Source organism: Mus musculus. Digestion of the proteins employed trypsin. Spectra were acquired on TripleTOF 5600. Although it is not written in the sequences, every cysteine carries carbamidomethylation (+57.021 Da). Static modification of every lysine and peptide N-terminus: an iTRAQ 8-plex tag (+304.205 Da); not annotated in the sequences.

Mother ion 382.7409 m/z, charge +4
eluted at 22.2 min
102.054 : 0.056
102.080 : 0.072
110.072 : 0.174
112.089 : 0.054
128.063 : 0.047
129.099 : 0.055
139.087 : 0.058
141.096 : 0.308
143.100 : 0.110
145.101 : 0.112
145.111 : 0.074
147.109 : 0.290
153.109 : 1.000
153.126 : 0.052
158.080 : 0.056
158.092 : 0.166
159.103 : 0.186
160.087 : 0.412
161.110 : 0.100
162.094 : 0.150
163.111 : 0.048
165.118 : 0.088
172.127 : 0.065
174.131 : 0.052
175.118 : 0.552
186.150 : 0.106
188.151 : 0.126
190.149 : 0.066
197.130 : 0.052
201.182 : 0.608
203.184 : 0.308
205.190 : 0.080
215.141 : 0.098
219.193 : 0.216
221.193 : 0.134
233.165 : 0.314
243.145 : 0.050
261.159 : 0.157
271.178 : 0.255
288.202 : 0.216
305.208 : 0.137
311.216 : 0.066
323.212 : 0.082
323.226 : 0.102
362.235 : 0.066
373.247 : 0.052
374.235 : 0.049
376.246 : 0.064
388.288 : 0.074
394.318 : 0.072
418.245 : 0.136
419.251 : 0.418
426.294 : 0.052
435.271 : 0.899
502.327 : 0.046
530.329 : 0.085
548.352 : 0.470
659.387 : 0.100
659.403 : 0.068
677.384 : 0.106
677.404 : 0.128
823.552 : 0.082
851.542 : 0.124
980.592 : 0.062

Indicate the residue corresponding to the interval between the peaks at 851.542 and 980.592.
The observed gap, 129.050, agrees with the residue mass of glutamate (E), 129.043.

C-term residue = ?
R = arginine.

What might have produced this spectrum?
NKEIFLR, confident, 99%

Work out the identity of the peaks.
102.05 = imm(E), 158.09 = y1-NH3, 175.12 = y1, 271.18 = y2-NH3, 288.20 = y2, 418.25 = y3-NH3, 419.25 = b1, 435.27 = y3, 548.35 = y4, 659.39 = y5-H2O, 677.40 = y5, 823.55 = a2, 851.54 = b2, 980.59 = b3

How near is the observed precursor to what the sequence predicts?
The theoretical m/z is 382.7421, which gives an error of -3.2 ppm.

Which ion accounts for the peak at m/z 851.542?
m/z 851.542, ion b2, the first 2 residues (NK), charge 1+.

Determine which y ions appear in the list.
y1, y2, y3, y4 and y5.